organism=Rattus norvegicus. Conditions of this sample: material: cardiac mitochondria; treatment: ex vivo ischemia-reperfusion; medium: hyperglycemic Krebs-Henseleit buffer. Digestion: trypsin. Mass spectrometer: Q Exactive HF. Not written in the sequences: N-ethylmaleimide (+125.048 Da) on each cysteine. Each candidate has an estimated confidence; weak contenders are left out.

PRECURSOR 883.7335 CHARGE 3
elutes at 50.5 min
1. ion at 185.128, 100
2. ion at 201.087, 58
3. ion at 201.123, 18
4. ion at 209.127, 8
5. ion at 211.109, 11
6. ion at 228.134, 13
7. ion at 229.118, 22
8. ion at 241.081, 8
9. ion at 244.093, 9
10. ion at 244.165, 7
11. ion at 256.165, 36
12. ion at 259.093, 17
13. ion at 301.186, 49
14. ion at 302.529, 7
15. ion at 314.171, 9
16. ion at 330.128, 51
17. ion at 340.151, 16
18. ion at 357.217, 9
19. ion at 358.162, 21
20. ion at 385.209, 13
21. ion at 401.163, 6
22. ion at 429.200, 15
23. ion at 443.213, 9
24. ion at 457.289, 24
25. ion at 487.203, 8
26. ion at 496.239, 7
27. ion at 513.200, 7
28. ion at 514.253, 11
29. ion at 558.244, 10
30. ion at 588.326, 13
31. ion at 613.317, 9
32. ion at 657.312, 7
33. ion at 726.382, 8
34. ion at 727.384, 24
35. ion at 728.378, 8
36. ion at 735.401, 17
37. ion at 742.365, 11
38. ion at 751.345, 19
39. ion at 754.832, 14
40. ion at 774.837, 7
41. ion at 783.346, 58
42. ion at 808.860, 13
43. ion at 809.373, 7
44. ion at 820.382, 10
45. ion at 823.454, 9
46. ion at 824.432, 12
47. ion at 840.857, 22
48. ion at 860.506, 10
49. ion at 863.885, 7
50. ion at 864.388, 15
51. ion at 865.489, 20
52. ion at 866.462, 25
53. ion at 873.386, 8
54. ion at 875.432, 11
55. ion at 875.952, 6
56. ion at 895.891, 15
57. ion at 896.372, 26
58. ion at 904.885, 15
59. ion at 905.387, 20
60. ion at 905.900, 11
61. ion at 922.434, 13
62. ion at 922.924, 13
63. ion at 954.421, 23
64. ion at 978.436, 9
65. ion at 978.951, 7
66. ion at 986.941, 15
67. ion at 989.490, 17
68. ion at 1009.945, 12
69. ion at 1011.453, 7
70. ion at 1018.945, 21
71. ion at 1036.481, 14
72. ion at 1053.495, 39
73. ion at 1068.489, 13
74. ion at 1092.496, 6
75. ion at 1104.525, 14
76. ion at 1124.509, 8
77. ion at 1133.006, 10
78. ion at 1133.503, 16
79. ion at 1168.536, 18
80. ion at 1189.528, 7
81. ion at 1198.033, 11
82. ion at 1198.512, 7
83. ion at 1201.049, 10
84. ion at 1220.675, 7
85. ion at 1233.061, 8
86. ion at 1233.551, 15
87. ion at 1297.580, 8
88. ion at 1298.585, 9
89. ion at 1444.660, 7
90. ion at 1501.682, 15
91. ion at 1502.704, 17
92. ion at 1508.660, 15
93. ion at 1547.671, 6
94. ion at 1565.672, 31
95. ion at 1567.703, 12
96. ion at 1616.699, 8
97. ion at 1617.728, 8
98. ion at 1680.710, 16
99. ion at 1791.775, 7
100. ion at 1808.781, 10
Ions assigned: 301.186 y3; 457.289 y4; 588.326 y5; 735.401 y6; 1053.495 y9; 1168.536 y10; 1297.580 y11; 1508.660 y13; 754.832 y13²⁺; 1565.672 y14; 783.346 y14²⁺; 1680.710 y15; 840.857 y15²⁺; 1808.781 y16; 904.885 y16²⁺; 954.421 y17²⁺; 1018.945 y18²⁺; 1068.489 y19²⁺; 1133.006 y20²⁺; 1233.061 y22²⁺; 185.128 b2; 256.165 b3; 385.209 b4; 514.253 b5; 613.317 b6; 742.365 b7; 1036.481 y9-NH3; 1104.525 y10-CH4SO; 1444.660 y13-CH4SO; 1501.682 y14-CH4SO; 1547.671 y14-H2O; 751.345 y14-CH4SO²⁺; 774.837 y14-NH3²⁺; 808.860 y15-CH4SO²⁺; 1791.775 y16-NH3; 895.891 y16-H2O²⁺; 896.372 y16-NH3²⁺; 986.941 y18-CH4SO²⁺; 1009.945 y18-H2O²⁺; 496.239 b5-H2O; 1124.509 b11-NH3; 201.087 int(AE); 201.123 int(EV-CO); 211.109 int(EV-H2O); 228.134 int(VQ); 229.118 int(EV); 241.081 int(EE-H2O); 244.093 int(QD); 259.093 int(EE); 314.171 int(LAE); 330.128 int(AEE); 340.151 int(EEV-H2O); 358.162 int(EEV); 429.200 int(AEEV); 443.213 int(LAEE); 487.203 int(EEVE); 905.387 y16²⁺ isotope; 1133.503 y20²⁺ isotope; 1298.585 y11 isotope
Matches: {"ALAEEVEVQDGPNEDGNM[Oxidation]FMRPGK": "confident, 99%"}
Modifications: oxidation on M18; Molecular formula: C110H173N31O41S2; Mass error: -2.3 ppm; Bonds covered: 17 of 23; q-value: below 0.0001; Protein's organism: Rattus norvegicus; Observed mass: 2648.179 Da; Stretches of unproven order: A1-L2, P12-N13, G16-M18, P22-K24